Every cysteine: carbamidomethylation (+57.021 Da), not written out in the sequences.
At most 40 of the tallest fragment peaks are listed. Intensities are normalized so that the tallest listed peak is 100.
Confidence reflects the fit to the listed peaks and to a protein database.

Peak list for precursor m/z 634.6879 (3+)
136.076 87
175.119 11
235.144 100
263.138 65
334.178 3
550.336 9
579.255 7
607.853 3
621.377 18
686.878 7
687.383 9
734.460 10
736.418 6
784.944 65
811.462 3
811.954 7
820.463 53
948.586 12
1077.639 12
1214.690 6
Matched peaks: imm. Y (136.076); y1 (175.119); a2 (235.144); b2 (263.138); b3 (334.178); y4 (550.336); y10²⁺ (607.853); y5 (621.377); y12²⁺ (686.878); y12²⁺ M+1 (687.383); y6 (734.460); y13²⁺ (736.418); y14²⁺ (784.944); y15-H2O²⁺ (811.462); y15-NH3²⁺ (811.954); y15²⁺ (820.463); y8 (948.586); y9 (1077.639); y10 (1214.690)
ID: VYAPVGTHETLLAYLVR 0.99
Modifications: none; Mass error: +0.4 ppm; Bonds covered: 11 of 16; From protein: Bifunctional protein PutA (putA, Q88D80)

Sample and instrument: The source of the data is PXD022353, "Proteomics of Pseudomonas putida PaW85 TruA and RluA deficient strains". Origin (species): Pseudomonas putida KT2440. Sample details: strain: PaW85 (KT2440 isogenic); material: whole cells; genotype: truA deletion; medium: M9 glucose + casamino acids; time: mid-log phase. Protein cleavage by trypsin. The experiment used LTQ Orbitrap XL as its mass spectrometer.